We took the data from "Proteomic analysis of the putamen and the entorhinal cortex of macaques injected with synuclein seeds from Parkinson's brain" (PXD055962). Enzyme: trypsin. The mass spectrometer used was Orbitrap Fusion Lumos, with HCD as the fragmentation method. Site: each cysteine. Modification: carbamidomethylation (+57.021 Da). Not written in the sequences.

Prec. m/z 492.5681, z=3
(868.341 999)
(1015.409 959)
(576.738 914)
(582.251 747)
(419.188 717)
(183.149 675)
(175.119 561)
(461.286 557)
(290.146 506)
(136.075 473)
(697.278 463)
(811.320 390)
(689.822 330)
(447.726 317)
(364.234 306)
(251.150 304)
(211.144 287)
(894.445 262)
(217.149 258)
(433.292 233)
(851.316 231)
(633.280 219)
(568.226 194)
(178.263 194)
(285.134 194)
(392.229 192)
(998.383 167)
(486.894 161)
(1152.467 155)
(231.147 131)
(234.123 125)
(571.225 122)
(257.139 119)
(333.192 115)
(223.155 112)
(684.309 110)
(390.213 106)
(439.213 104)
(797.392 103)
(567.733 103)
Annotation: 175.119: y(1)+, 290.146: y(2)+, 419.188: y(3)+, 582.251: y(4)+, 697.278: y(5)+, 811.320: y(6)+, 868.341: y(7)+, 1015.409: y(8)+, 1152.467: y(9)+, 576.738: y(9)++, 633.280: y(10)++, 689.822: y(11)++, 211.144: b(2)+, 461.286: b(4)+, 231.147: b(4)++, 333.192: b(6)++, 390.213: b(7)++, 894.445: b(8)+, 447.726: b(8)++, 851.316: y(7)-NH3+, 998.383: y(8)-NH3+, 567.733: y(9)-H2O++, 568.226: y(9)-NH3++, 439.213: b(8)-NH3++, 183.149: a(2)+, 433.292: a(4)+, 486.894: parent-NH3+++, 223.155: internal IH-CO, 251.150: internal IH, 257.139: internal HF-CO, 285.134: internal HF, 364.234: internal LIH, 136.075: Y immonium
Best candidate: PLIHFGNDYEDR
How sure: confident
Modifications: none | Elemental formula: C66H94N18O21 | Monoisotopic mass: 1474.6841 Da | Matched intensity: 92% | Source protein: Major prion protein (PRNP, A0A096MLU4) | Location: 113-124 | Neutral mass: 1474.682 Da